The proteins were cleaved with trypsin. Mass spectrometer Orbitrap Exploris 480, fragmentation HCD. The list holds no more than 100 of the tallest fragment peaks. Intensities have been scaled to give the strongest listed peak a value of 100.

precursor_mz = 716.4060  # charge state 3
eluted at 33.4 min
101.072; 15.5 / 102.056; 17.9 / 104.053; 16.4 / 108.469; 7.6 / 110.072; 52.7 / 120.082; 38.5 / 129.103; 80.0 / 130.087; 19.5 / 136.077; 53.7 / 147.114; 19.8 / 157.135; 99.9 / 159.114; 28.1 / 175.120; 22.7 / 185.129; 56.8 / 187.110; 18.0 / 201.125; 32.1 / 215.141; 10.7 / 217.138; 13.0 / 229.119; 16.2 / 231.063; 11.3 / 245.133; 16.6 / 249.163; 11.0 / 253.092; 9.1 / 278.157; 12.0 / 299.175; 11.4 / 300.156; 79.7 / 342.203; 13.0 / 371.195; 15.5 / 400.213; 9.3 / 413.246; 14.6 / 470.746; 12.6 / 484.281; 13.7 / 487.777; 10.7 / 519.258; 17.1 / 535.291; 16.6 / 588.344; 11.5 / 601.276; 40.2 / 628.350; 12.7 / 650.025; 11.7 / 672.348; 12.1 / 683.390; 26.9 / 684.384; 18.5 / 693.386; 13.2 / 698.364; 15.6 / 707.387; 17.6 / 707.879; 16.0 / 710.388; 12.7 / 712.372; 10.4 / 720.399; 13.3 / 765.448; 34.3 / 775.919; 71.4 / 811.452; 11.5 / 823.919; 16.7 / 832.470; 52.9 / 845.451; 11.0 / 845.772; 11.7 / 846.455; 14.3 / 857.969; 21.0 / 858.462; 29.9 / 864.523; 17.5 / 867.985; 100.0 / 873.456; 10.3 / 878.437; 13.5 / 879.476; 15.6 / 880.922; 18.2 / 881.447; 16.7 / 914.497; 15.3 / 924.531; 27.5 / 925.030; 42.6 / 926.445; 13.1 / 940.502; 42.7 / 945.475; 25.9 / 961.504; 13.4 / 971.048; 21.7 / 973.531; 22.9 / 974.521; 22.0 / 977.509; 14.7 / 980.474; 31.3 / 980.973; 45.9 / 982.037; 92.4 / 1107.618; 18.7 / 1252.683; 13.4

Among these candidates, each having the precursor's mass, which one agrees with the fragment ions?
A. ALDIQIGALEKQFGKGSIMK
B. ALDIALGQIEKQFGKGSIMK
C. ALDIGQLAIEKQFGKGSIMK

Answer B: ALDIALGQIEKQFGKGSIMK.

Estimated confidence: firm
Assignments: imm. Q = 101.072, imm. E = 102.056, imm. M = 104.053, imm. F = 120.082, y_1-H2O = 129.103, y_1-NH3 = 130.087, y_1 = 147.114, a_2 = 157.135, b_2 = 185.129, internal SI = 201.125, internal IM-CO = 217.138, internal LD = 229.119, internal IM = 245.133, y_2 = 278.157, internal LGQ = 299.175, b_3 = 300.156, internal LDI = 342.203, internal QIE = 371.195, b_4 = 413.246, b_5 = 484.281, y_5 = 535.291, y_12^2 = 683.390, parent-H2O^3 = 710.388, y_7 = 720.399, y_14^2 = 775.919, y_15^2 = 832.470, y_16^2 = 867.985, y_17^2 = 924.531, y_17^2 iso1 = 925.030, y_18-NH3^2 = 973.531, y_9-H2O = 977.509, y_18^2 = 982.037, y_11 = 1252.683